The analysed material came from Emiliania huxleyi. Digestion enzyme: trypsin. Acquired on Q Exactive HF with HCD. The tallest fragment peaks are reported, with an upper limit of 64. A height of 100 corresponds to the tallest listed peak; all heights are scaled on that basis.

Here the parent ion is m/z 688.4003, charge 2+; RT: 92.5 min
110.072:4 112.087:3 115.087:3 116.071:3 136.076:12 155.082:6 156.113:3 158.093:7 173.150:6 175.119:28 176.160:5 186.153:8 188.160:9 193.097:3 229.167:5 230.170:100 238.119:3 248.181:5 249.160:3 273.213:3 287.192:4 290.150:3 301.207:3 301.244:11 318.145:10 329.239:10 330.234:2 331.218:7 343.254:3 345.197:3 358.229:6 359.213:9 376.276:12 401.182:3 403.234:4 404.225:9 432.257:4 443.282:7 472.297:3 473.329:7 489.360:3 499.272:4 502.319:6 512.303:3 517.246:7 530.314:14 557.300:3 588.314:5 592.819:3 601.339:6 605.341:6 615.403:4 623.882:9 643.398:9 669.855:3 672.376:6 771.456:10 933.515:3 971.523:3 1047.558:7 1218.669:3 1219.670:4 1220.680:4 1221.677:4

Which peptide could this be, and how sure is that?
[TMT6plex]-VNSIQPGYIR
Estimated probability: 0.99
Also possible: n/a

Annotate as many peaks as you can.
112.09 = imm(R-17), 136.08 = imm(Y), 158.09 = y1-17, 175.12 = y1, 230.17 = whole tag, 301.24 = a1, 318.15 = int(PGY), 329.24 = b1, 443.28 = b2, 502.32 = a3, 512.30 = b3-18, 530.31 = b3, 588.31 = y5-17, 605.34 = y5, 615.40 = a4, 643.40 = b4, 771.46 = b5, 933.52 = y8, 1047.56 = y9